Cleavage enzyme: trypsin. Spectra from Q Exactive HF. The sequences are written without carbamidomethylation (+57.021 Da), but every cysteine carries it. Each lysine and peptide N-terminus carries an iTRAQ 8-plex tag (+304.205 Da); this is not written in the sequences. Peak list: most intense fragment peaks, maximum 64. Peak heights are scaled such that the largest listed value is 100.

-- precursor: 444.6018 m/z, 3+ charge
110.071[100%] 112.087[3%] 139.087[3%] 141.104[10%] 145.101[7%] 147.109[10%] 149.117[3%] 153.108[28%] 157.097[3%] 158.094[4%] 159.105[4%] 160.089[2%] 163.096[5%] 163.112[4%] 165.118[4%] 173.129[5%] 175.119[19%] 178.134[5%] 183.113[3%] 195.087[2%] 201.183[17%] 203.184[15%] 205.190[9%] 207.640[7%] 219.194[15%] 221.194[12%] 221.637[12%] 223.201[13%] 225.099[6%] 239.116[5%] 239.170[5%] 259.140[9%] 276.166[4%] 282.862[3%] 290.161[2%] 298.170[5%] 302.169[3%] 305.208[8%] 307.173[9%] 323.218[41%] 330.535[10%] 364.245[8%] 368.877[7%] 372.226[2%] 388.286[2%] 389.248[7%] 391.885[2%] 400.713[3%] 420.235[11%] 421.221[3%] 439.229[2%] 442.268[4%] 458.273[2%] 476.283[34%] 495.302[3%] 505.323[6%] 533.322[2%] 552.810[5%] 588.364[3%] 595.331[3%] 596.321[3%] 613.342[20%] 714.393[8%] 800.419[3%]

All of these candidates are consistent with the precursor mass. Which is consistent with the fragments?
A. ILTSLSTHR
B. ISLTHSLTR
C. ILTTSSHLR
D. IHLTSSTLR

Option B: ISLTHSLTR. Matches among the b and y ions: 3 for A, 8 for B, 1 for C and 3 for D.

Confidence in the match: 0.99
Matched peaks:
110.071 → Imm-H
112.087 → Imm-R-17
158.094 → y1-17
175.119 → y1
225.099 → internal-HS
259.140 → y2-17
276.166 → y2
298.170 → y5-18^2+
302.169 → internal-SLT
307.173 → y5^2+
372.226 → y3-17
389.248 → y3
439.229 → internal-SLTH
458.273 → y4-18
476.283 → y4
505.323 → b2
595.331 → y5-18
596.321 → y5-17
613.342 → y5
714.393 → y6